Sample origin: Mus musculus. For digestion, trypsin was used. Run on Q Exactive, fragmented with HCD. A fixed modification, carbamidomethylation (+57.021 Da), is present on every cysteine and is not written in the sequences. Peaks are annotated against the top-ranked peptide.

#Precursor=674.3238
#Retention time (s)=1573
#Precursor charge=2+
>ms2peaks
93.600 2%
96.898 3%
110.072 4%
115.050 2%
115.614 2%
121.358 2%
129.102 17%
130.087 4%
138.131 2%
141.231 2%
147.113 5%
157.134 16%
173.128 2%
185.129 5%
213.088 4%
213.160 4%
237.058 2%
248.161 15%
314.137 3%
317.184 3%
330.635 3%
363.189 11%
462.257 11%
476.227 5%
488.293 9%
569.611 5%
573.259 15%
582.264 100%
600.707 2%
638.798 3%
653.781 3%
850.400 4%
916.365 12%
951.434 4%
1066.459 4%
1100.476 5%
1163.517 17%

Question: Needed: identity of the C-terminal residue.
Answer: K (lysine).

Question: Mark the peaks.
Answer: 147.113 -> y1 +K | 248.161 -> y2 +T | 363.189 -> y3 +D | 850.400 -> y7 | 951.434 -> y8 +T | 476.227 -> y8 2+ | 1066.459 -> y9 +D | 1163.517 -> y10 +P | 582.264 -> y10 2+ | 638.798 -> y11 2+ +L | 185.129 -> b2 +AL | 1100.476 -> b10 | 129.102 -> y1-H2O | 130.087 -> y1-NH3 | 573.259 -> y10-H2O 2+ | 157.134 -> a2 | 213.088 -> PD internal | 314.137 -> PDT internal

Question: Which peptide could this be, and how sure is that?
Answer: ALPDTSEDRDTK (99%)

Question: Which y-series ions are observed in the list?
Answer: y1, y2, y3, y7, y8, y9, y10 and y11.

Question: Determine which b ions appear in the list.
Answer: b2 and b10.

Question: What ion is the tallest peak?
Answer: The ion y10 2+ gives the peak at m/z 582.264; it corresponds to the last 10 residues (PDTSEDRDTK), charge 2+.

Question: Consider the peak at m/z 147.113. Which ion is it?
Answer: The ion y1 accounts for m/z 147.113: the last residue (K), charge 1+.